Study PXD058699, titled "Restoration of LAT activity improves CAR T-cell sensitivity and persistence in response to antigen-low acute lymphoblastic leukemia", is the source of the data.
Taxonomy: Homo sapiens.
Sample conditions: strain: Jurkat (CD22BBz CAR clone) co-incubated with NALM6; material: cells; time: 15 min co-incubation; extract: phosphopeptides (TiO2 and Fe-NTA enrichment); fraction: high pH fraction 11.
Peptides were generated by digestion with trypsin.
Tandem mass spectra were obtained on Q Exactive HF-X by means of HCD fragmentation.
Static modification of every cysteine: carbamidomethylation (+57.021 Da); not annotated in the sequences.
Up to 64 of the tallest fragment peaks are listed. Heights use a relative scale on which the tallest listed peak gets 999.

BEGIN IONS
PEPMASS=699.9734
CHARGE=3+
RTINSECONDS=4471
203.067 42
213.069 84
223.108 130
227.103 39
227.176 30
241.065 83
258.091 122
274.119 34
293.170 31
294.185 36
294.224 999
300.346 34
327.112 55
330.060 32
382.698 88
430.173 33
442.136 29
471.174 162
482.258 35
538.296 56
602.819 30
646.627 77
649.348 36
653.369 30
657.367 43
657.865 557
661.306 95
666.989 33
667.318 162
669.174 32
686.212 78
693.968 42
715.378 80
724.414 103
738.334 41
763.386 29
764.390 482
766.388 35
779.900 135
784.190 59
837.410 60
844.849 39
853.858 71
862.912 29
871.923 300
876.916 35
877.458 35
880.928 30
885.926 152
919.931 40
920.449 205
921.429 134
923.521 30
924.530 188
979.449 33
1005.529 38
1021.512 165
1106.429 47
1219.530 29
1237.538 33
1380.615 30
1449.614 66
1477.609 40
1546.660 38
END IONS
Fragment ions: PE internal 227.10 | b2 258.09 | y2 294.22 | b3-H3PO4 327.11 | y6++ 382.70 | b4-H3PO4 442.14 | PEED internal 471.17 | y4 538.30 | y15+++ 646.63 | y10-NH3++ 649.35 | y10++ 657.87 | precursor-H3PO4+++ 667.32 | b6-H3PO4 686.21 | precursor-H2O+++ 693.97 | y11++ 715.38 | y6 764.39 | y12++ 779.90 | b6 784.19 | y13++ 837.41 | b14-H3PO4++ 853.86 | y14-H3PO4++ 871.92 | y15-H3PO4++ 920.45 | y8 1005.53
Best match: CPS(+79.97)DEDFR(+6.02)QLPEEDLR(+6.02)
Conf.: very strong, 99%
Molecular formula: C71[13C]12H129N24O35PS
Error: +3.4 ppm
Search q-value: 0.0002
Species: Homo sapiens
Precursor neutral mass: 2096.898 Da